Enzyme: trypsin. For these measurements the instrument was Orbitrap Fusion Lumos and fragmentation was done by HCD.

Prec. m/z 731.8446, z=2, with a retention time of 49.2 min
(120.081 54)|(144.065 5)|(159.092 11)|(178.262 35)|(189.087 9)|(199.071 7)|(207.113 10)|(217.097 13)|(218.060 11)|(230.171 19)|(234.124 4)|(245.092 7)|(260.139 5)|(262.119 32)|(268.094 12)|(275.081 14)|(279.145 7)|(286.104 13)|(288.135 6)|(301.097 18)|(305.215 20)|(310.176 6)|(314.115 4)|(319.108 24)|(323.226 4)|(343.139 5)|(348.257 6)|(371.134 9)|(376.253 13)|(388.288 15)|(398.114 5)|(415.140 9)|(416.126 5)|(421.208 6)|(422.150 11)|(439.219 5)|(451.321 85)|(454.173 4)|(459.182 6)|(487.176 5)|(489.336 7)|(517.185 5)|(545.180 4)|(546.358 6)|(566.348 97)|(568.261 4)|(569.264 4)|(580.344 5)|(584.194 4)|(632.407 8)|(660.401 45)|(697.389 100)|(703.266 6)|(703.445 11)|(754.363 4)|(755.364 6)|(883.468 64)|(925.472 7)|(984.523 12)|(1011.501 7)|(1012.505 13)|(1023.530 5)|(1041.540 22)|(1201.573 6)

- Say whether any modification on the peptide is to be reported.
  Yes, it bears carbamidomethylation on C3 and a TMTpro tag on K9.

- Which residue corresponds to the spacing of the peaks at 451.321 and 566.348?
  Gap 115.027: aspartate (D), residue mass 115.027.

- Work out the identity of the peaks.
  immonium F = 120.081; immonium W = 159.092; internal C[Carbamidomethyl]G = 218.060; a2 = 234.124; b2-17 = 245.092; internal TW-28 = 260.139; b2 = 262.119; internal NC[Carbamidomethyl] = 275.081; internal TW = 288.135; internal C[Carbamidomethyl]GT-18 = 301.097; intact tag = 305.215; internal C[Carbamidomethyl]GT = 319.108; b3 = 422.150; y1 = 451.321; y2 = 566.348; y3 = 697.389; y4 = 883.468; y5 = 984.523; y6-18 = 1023.530; y6 = 1041.540; y7 = 1201.573

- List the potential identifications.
  FNC[Carbamidomethyl]GTWMDK[TMTpro]
Posterior probability: 99%

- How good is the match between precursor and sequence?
  The calculated m/z equals 731.8425; accordingly, the error equals +2.8 ppm.